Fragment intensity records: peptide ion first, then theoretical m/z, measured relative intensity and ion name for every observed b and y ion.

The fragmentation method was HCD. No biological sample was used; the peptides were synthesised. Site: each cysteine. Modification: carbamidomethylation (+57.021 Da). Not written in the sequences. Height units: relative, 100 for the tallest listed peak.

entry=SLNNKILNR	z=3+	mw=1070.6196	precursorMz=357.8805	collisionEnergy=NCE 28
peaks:
  [175.119, 13] (y(1))
  [201.123, 17] (b(2))
  [201.627, 1] (y(3)²⁺)
  [258.169, 1] (y(4)²⁺)
  [289.162, 24] (y(2))
  [315.166, 1] (b(3))
  [322.216, 11] (y(5)²⁺)
  [379.238, 22] (y(6)²⁺)
  [402.246, 100] (y(3))
  [429.209, 2] (b(4))
  [436.259, 97] (y(7)²⁺)
  [492.801, 22] (y(8)²⁺)
  [515.330, 90] (y(4))
  [557.304, 3] (b(5))
  [643.425, 34] (y(5))
  [670.388, 3] (b(6))
  [757.468, 7] (y(6))
  [871.511, 1] (y(7))

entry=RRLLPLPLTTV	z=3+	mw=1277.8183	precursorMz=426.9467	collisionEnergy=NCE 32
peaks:
  [118.086, 23] (y(1))
  [213.650, 2] (b(3)²⁺)
  [219.134, 28] (y(2))
  [270.192, 8] (b(4)²⁺)
  [318.719, 10] (b(5)²⁺)
  [375.261, 100] (b(6)²⁺)
  [423.787, 64] (b(7)²⁺)
  [426.294, 2] (b(3))
  [480.329, 56] (b(8)²⁺)
  [530.853, 22] (b(9)²⁺)
  [539.378, 3] (b(4))
  [581.377, 5] (b(10)²⁺)
  [749.514, 19] (b(6))
  [959.651, 2] (b(8))

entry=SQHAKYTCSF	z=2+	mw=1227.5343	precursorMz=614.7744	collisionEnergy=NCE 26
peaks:
  [166.086, 17] (y(1))
  [216.098, 24] (b(2))
  [253.118, 20] (y(2))
  [353.157, 24] (b(3))
  [413.149, 12] (y(3))
  [424.194, 15] (b(4))
  [488.719, 20] (b(8)²⁺)
  [507.229, 100] (y(8)²⁺)
  [532.235, 43] (b(9)²⁺)
  [552.289, 6] (b(5))
  [571.258, 3] (y(9)²⁺)
  [715.352, 8] (b(6))
  [805.355, 15] (y(6))
  [816.400, 14] (b(7))
  [876.392, 37] (y(7))
  [976.431, 15] (b(8))
  [1013.451, 45] (y(8))
  [1063.463, 4] (b(9))

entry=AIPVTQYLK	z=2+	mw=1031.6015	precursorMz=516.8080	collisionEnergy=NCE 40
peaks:
  [147.113, 31] (y(1))
  [185.128, 15] (b(2))
  [260.197, 21] (y(2))
  [282.181, 1] (b(3))
  [376.221, 1] (y(6)²⁺)
  [423.260, 39] (y(3))
  [424.747, 22] (y(7)²⁺)
  [551.319, 11] (y(4))
  [652.366, 100] (y(5))
  [751.435, 49] (y(6))
  [848.488, 29] (y(7))

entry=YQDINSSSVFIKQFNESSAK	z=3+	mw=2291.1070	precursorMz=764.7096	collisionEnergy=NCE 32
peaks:
  [147.113, 33] (y(1))
  [218.150, 25] (y(2))
  [292.129, 30] (b(2))
  [305.182, 31] (y(3))
  [392.214, 42] (y(4))
  [407.156, 10] (b(3))
  [519.764, 24] (y(9)²⁺)
  [521.257, 12] (y(5))
  [576.306, 12] (y(10)²⁺)
  [635.299, 36] (y(6))
  [649.841, 33] (y(11)²⁺)
  [699.375, 12] (y(12)²⁺)
  [742.891, 30] (y(13)²⁺)
  [782.368, 52] (y(7))
  [786.407, 40] (y(14)²⁺)
  [829.923, 41] (y(15)²⁺)
  [886.944, 42] (y(16)²⁺)
  [910.427, 68] (y(8))
  [1038.521, 100] (y(9))
  [1151.605, 35] (y(10))
  [1298.674, 63] (y(11))
  [1397.742, 10] (y(12))
  [1484.774, 11] (y(13))

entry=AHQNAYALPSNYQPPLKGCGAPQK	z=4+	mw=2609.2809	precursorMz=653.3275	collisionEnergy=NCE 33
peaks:
  [147.113, 12] (y(1))
  [209.103, 6] (b(2))
  [261.625, 5] (b(5)²⁺)
  [275.171, 2] (y(2))
  [337.162, 7] (b(3))
  [343.156, 5] (b(6)²⁺)
  [372.224, 31] (y(3))
  [378.675, 8] (b(7)²⁺)
  [423.219, 6] (y(8)²⁺)
  [435.217, 4] (b(8)²⁺)
  [451.205, 12] (b(4))
  [500.283, 3] (y(5))
  [522.242, 46] (b(5))
  [528.287, 7] (y(10)²⁺)
  [576.813, 50] (y(11)²⁺)
  [581.294, 52] (y(16)³⁺)
  [660.313, 3] (y(6))
  [685.305, 36] (b(6))
  [717.335, 16] (y(7))
  [722.374, 12] (y(13)²⁺)
  [756.342, 100] (b(7))
  [779.396, 17] (y(14)²⁺)
  [822.912, 22] (y(15)²⁺)
  [845.430, 5] (y(8))
  [869.426, 30] (b(8))
  [871.438, 68] (y(16)²⁺)
  [1055.567, 10] (y(10))
  [1152.619, 67] (y(11))

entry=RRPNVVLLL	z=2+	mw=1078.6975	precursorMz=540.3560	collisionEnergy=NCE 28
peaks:
  [132.102, 23] (y(1))
  [245.186, 21] (y(2))
  [313.210, 9] (b(2))
  [361.725, 27] (b(6)²⁺)
  [418.267, 68] (b(7)²⁺)
  [474.809, 100] (b(8)²⁺)
  [835.526, 10] (b(7))

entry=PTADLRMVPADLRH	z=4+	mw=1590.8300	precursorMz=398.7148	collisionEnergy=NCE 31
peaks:
  [156.077, 77] (y(1))
  [156.593, 1] (y(2)²⁺)
  [199.108, 20] (b(2))
  [213.135, 100] (y(3)²⁺)
  [270.145, 6] (b(3))
  [270.648, 6] (y(4)²⁺)
  [312.178, 26] (y(2))
  [327.682, 22] (b(6)²⁺)
  [354.693, 42] (y(6)²⁺)
  [385.172, 33] (b(4))
  [393.202, 32] (b(7)²⁺)
  [403.229, 32] (y(10)³⁺)
  [404.227, 3] (y(7)²⁺)
  [425.262, 74] (y(3))
  [442.737, 43] (b(8)²⁺)
  [465.250, 2] (y(12)³⁺)
  [479.594, 1] (b(13)³⁺)
  [491.263, 3] (b(9)²⁺)
  [540.289, 55] (y(4))
  [547.798, 2] (y(9)²⁺)
  [584.295, 3] (b(11)²⁺)
  [604.340, 18] (y(10)²⁺)
  [611.326, 39] (y(5))
  [654.357, 3] (b(6))
  [661.854, 23] (y(11)²⁺)
  [697.372, 10] (y(12)²⁺)
  [708.379, 51] (y(6))
  [785.397, 7] (b(7))
  [807.447, 1] (y(7))
  [884.466, 5] (b(8))
  [938.488, 1] (y(8))

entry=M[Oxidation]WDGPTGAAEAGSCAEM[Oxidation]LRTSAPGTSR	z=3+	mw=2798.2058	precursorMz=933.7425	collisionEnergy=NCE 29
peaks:
  [175.119, 41] (y(1))
  [262.151, 10] (y(2))
  [334.122, 100] (b(2))
  [449.149, 75] (b(3))
  [506.170, 45] (b(4))
  [517.273, 22] (y(5))
  [675.342, 13] (y(7))
  [704.271, 10] (b(6))
  [776.864, 14] (y(14)²⁺)
  [820.380, 15] (y(15)²⁺)
  [848.891, 43] (y(16)²⁺)
  [884.409, 58] (y(17)²⁺)
  [948.931, 46] (y(18)²⁺)
  [984.449, 97] (y(19)²⁺)
  [1019.968, 40] (y(20)²⁺)
  [1048.478, 74] (y(21)²⁺)
  [1099.002, 20] (y(22)²⁺)
  [1147.529, 53] (y(23)²⁺)
  [1176.039, 83] (y(24)²⁺)
  [1233.553, 42] (y(25)²⁺)

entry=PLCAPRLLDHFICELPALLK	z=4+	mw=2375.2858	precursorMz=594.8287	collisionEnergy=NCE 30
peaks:
  [147.113, 24] (y(1))
  [211.144, 20] (b(2))
  [260.197, 12] (y(2))
  [271.189, 10] (y(5)²⁺)
  [373.281, 5] (y(3))
  [391.878, 23] (b(10)³⁺)
  [440.901, 32] (b(11)³⁺)
  [472.268, 8] (y(8)²⁺)
  [478.596, 17] (b(12)³⁺)
  [518.784, 19] (b(9)²⁺)
  [528.810, 6] (y(9)²⁺)
  [531.939, 14] (b(13)³⁺)
  [541.371, 53] (y(5))
  [574.953, 31] (b(14)³⁺)
  [587.313, 100] (b(10)²⁺)
  [612.648, 14] (b(15)³⁺)
  [644.999, 4] (b(16)³⁺)
  [654.455, 14] (y(6))
  [660.848, 34] (b(11)²⁺)
  [717.390, 13] (b(12)²⁺)
  [722.724, 70] (y(18)³⁺)
  [760.418, 50] (y(19)³⁺)
  [783.497, 18] (y(7))
  [797.405, 10] (b(13)²⁺)
  [861.926, 30] (b(14)²⁺)
  [918.468, 29] (b(15)²⁺)
  [943.528, 69] (y(8))
  [1002.513, 20] (b(17)²⁺)
  [1036.561, 13] (b(9))
  [1056.612, 19] (y(9))

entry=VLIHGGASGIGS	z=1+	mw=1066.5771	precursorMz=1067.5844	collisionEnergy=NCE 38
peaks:
  [163.071, 5] (y(2))
  [213.160, 100] (b(2))
  [276.155, 5] (y(3))
  [326.244, 9] (b(3))
  [333.177, 2] (y(4))
  [420.209, 3] (y(5))
  [463.303, 41] (b(4))
  [520.324, 22] (b(5))
  [577.346, 34] (b(6))
  [605.289, 4] (y(8))
  [648.383, 20] (b(7))
  [735.415, 5] (b(8))
  [742.348, 39] (y(9))
  [792.436, 14] (b(9))
  [855.432, 3] (y(10))
  [905.520, 5] (b(10))

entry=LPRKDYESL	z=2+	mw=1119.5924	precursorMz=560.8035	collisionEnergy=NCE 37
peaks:
  [132.102, 60] (y(1))
  [211.144, 4] (b(2))
  [219.134, 87] (y(2))
  [305.687, 8] (b(5)²⁺)
  [348.177, 5] (y(3))
  [367.245, 12] (b(3))
  [387.219, 10] (b(6)²⁺)
  [451.740, 19] (b(7)²⁺)
  [495.256, 34] (b(8)²⁺)
  [495.340, 10] (b(4))
  [504.261, 28] (y(8)²⁺)
  [610.367, 100] (b(5))
  [754.362, 2] (y(6))
  [773.430, 30] (b(6))
  [902.473, 70] (b(7))
  [910.463, 8] (y(7))
  [989.505, 20] (b(8))
  [1007.516, 48] (y(8))

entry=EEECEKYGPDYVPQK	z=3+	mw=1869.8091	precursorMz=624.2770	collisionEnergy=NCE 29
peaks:
  [147.113, 8] (y(1))
  [259.092, 10] (b(2))
  [275.171, 3] (y(2))
  [372.224, 100] (y(3))
  [423.721, 39] (y(7)²⁺)
  [452.232, 7] (y(8)²⁺)
  [471.293, 14] (y(4))
  [533.764, 3] (y(9)²⁺)
  [597.811, 25] (y(10)²⁺)
  [634.356, 16] (y(5))
  [662.333, 22] (y(11)²⁺)
  [742.348, 38] (y(12)²⁺)
  [749.383, 17] (y(6))
  [806.869, 29] (y(13)²⁺)
  [846.436, 18] (y(7))
  [871.391, 3] (y(14)²⁺)
  [903.457, 19] (y(8))
  [1066.520, 11] (y(9))

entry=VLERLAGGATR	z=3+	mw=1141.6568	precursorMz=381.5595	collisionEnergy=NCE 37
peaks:
  [175.119, 87] (y(1))
  [213.160, 3] (b(2))
  [276.167, 9] (y(2))
  [347.204, 5] (y(3))
  [401.238, 41] (y(8)²⁺)
  [404.225, 14] (y(4))
  [461.247, 56] (y(5))
  [465.759, 64] (y(9)²⁺)
  [498.303, 10] (b(4))
  [522.301, 100] (y(10)²⁺)
  [532.284, 69] (y(6))
  [645.368, 57] (y(7))